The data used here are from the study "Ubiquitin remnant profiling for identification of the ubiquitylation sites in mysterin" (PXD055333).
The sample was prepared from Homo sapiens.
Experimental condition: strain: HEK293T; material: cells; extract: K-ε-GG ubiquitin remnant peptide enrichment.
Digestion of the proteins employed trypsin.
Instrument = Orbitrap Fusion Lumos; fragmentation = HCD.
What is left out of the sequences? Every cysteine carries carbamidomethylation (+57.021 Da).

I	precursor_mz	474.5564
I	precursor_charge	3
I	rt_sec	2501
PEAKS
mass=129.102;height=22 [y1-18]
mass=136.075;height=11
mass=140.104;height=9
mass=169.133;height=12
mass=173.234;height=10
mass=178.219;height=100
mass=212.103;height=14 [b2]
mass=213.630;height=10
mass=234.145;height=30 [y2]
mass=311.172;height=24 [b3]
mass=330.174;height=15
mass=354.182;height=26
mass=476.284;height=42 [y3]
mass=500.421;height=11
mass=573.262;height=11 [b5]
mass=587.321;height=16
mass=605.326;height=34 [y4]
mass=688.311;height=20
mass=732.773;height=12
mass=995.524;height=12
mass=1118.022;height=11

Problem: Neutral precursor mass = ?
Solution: Using (m/z − 1.00728) × 3, the mass is 1420.647 Da.

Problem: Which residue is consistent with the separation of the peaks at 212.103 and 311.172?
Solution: Delta = 99.069; match: valine (V) (residue mass 99.068).

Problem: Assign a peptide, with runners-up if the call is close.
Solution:
- NPVFDDEEK[+114.0429]SK (99%)

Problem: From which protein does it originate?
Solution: ADP-ribosylation factor-binding protein GGA3 (GGA3, Q9NZ52), residues 166 to 176.

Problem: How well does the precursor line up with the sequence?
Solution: +0.2 ppm, based on a calculated m/z of 474.5563.

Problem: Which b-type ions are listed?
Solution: b2, b3 and b5.